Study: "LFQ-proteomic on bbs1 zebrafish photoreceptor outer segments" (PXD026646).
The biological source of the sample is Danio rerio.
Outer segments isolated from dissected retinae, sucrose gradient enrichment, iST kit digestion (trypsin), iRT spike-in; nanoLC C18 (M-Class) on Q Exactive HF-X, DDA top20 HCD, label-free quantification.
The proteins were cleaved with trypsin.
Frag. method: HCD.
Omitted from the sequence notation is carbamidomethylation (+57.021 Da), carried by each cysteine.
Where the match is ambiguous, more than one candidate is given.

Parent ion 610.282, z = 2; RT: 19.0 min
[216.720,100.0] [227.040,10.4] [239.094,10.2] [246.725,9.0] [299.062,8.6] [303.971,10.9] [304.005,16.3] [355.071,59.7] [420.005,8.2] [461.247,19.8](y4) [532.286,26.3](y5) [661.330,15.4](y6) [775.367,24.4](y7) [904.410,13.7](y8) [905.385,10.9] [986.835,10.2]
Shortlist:
1. ESVENEASAQR | 0.99
Modifications: none | Elemental formula: C47H78N16O22 | Theoretical neutral mass: 1218.5477 Da | Stretches of unproven order: E1-V3, S8-R11